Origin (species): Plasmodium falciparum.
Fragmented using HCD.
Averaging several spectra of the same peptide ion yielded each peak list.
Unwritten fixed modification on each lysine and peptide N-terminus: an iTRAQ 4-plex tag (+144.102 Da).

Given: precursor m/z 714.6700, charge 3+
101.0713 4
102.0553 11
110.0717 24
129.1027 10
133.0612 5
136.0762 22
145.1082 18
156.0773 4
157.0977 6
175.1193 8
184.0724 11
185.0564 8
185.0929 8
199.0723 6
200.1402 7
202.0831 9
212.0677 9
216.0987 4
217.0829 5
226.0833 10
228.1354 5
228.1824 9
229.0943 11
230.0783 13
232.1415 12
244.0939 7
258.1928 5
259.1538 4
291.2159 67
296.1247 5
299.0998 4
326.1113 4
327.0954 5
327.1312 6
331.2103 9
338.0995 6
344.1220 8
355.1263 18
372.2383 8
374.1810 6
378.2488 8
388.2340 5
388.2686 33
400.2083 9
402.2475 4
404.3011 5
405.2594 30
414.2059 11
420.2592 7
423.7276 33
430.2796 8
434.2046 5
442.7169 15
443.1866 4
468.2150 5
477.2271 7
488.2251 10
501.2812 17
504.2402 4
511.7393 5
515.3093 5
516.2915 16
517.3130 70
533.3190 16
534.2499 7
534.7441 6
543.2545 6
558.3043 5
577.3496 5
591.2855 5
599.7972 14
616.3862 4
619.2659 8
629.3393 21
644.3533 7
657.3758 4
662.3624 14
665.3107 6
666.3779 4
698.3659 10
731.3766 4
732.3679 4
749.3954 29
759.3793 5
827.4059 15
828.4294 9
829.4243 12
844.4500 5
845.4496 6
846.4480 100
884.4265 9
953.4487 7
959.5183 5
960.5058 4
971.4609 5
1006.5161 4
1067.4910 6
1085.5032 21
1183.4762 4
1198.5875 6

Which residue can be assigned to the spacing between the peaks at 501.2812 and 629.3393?
That is a gap of 128.0581, so it matches glutamine (Q) (residue mass 128.0586).

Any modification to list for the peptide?
Yes, the peptide has phosphorylation on S5.

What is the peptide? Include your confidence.
INEQS[Phospho]EGSNLPSEQNK, 98%

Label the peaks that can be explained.
101.0713 Q immonium
102.0553 E immonium
145.1082 tag ion
157.0977 internal PS-CO
184.0724 internal SN-H2O
185.0929 internal PS
199.0723 internal SE-H2O
200.1402 internal NL-CO
202.0831 internal SN
216.0987 internal NE-CO
217.0829 internal SE
226.0833 internal NE-H2O
228.1354 internal NL
244.0939 internal NE
258.1928 b1
291.2159 y1
372.2383 b2
388.2340 y2-NH3
405.2594 y2
423.7276 y6++
501.2812 b3
515.3093 y3-H2O
516.2915 y3-NH3
533.3190 y3
629.3393 b4
644.3533 y4-H2O
662.3624 y4
698.3659 b5-H3PO4
731.3766 y5-H2O
732.3679 y5-NH3
749.3954 y5
827.4059 b6-H3PO4
828.4294 y6-H2O
829.4243 y6-NH3
846.4480 y6
884.4265 b7-H3PO4
971.4609 b8-H3PO4
1085.5032 b9-H3PO4
1183.4762 b9
1198.5875 b10-H3PO4

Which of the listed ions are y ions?
y1, y2, y3, y4, y5 and y6.

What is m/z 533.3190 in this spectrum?
m/z 533.3190 represents y3, namely the last 3 residues (QNK), charge 1+.

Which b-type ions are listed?
b1, b2, b3, b4 and b9.